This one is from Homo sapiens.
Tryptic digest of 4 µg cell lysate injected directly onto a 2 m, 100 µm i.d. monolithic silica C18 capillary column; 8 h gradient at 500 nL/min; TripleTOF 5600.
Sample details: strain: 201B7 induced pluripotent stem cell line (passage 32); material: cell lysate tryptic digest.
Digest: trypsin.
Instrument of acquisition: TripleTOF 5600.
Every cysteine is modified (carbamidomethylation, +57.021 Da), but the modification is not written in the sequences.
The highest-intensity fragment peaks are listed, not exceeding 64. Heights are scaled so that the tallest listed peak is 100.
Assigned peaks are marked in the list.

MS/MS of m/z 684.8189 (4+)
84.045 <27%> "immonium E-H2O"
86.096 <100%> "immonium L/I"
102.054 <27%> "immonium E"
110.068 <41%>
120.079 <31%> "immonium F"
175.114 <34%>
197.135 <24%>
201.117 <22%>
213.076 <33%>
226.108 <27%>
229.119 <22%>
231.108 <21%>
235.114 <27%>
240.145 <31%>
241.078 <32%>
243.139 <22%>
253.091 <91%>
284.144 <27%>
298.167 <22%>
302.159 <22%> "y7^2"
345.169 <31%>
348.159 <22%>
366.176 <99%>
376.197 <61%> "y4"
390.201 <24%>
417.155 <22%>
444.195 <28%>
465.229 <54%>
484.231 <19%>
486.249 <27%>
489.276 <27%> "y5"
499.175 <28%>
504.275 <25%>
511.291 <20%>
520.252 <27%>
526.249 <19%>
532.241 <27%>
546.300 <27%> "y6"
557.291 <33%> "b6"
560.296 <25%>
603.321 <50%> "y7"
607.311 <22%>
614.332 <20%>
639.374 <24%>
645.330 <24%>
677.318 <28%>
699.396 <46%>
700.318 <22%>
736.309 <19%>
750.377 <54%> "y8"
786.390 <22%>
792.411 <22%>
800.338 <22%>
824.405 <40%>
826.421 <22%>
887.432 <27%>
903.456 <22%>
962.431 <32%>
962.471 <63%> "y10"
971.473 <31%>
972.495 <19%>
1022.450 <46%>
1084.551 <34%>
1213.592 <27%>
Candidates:
#1 ASGDLIPWTVSEQFQDPDFGGLSGGR [strong, 90%]
Formula: C121H178N32O41 | Calculated mass: 2735.2827 Da | Explained intensity: 25% | Species: Homo sapiens | Precursor neutral mass: 2735.246 Da